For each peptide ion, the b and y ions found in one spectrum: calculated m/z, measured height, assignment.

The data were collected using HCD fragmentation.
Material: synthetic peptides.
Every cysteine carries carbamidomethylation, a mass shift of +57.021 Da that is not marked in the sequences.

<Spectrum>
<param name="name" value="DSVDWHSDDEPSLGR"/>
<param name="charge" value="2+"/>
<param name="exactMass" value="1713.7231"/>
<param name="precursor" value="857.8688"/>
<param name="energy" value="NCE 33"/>
<masses>175.119 203.066 232.140 302.135 345.224 417.162 432.257 529.309 556.752 603.241 642.244 649.792 658.352 707.305 740.300 756.839 773.379 800.355 827.332 888.406 942.359 975.438 1057.386 1112.497 1186.428 1298.576 1413.603</masses>
<heights>70 160 90 80 30 300 30 579 549 80 10 300 430 190 170 60 230 140 60 210 40 999 100 629 90 120 110</heights>
<ann>"y1+" "b2+" "y2+" "b3+" "y3+" "b4+" "y4+" "y5+" "y10++" "b5+" "b11++" "y11++" "y6+" "y12++" "b6+" "y13++" "y7+" "y14++" "b7+" "y8+" "b8+" "y9+" "b9+" "y10+" "b10+" "y11+" "y12+"</ann>
</Spectrum>

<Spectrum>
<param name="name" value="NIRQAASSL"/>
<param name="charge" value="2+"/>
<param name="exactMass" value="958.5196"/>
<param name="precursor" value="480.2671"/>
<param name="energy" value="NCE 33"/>
<masses>132.102 219.134 228.134 256.651 292.169 306.166 327.688 371.204 384.235 512.294 583.331 654.368 732.400 741.400 828.432 845.484</masses>
<heights>699 949 80 60 140 80 50 30 180 160 569 999 330 789 430 20</heights>
<ann>"y1+" "y2+" "b2+" "b4++" "b5++" "y3+" "b6++" "b7++" "b3+" "b4+" "b5+" "b6+" "y7+" "b7+" "b8+" "y8+"</ann>
</Spectrum>

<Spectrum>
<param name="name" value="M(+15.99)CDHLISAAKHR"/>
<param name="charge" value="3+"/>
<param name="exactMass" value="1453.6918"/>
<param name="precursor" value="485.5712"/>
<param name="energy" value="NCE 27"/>
<masses>175.119 220.640 256.159 291.677 308.073 312.178 335.193 337.125 391.735 393.667 437.183 440.273 448.277 511.310 516.807 560.159 574.320 582.347 654.336 669.379 673.243 782.463 786.327</masses>
<heights>290 60 130 200 40 340 360 240 220 170 160 290 80 340 320 230 519 310 360 999 420 260 140</heights>
<ann>"y1+" "y3++" "y4++" "y5++" "b2+" "y2+" "y6++" "b5++" "y7++" "b6++" "b7++" "y3+" "y8++" "y4+" "y9++" "b4+" "y10++" "y5+" "y11++" "y6+" "b5+" "y7+" "b6+"</ann>
</Spectrum>

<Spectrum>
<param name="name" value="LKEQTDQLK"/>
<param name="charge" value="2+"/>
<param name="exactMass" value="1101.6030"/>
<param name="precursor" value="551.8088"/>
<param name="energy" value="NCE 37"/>
<masses>147.113 242.186 260.197 358.185 371.229 388.255 495.267 503.282 604.330 715.362 732.389 843.421 861.431 956.505 989.526</masses>
<heights>849 360 310 50 490 290 559 260 390 450 290 539 999 60 140</heights>
<ann>"y1+" "b2+" "y2+" "b6++" "b3+" "y3+" "y8++" "y4+" "y5+" "b6+" "y6+" "b7+" "y7+" "b8+" "y8+"</ann>
</Spectrum>

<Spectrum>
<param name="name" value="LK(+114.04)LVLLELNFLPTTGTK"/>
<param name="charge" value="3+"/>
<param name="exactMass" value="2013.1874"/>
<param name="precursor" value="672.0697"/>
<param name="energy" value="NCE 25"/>
<masses>147.113 302.669 305.182 356.229 359.211 397.779 406.230 432.745 462.300 469.313 489.766 507.277 518.842 546.308 568.382 575.863 604.330 649.398 681.466 705.940 717.414 794.550 864.483 923.592 978.525 1036.677 1091.609 1150.719 1220.652 1297.788 1410.872</masses>
<heights>20 80 10 50 20 40 20 20 140 30 20 20 90 40 70 130 999 210 210 20 410 170 320 539 350 100 60 110 20 50 10</heights>
<ann>"y1+" "y6++" "y3+" "b2+" "y7++" "b6++" "y4+" "y8++" "b7++" "b3+" "y9++" "y5+" "b8++" "y10++" "b4+" "b9++" "y6+" "b10++" "b5+" "b11++" "y7+" "b6+" "y8+" "b7+" "y9+" "b8+" "y10+" "b9+" "y11+" "b10+" "b11+"</ann>
</Spectrum>

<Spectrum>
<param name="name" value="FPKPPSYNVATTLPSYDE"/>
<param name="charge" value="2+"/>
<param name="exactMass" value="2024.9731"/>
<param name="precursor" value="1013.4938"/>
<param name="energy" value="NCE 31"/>
<masses>148.060 245.128 263.087 373.223 426.151 470.276 513.183 515.771 551.290 610.235 723.320 817.424 931.467 1030.536 1101.573 1202.620 1303.668 1416.752</masses>
<heights>30 30 140 60 140 10 40 30 20 999 70 20 30 30 40 20 40 180</heights>
<ann>"y1+" "b2+" "y2+" "b3+" "y3+" "b4+" "y4+" "b9++" "b10++" "y5+" "y6+" "b7+" "b8+" "b9+" "b10+" "b11+" "b12+" "b13+"</ann>
</Spectrum>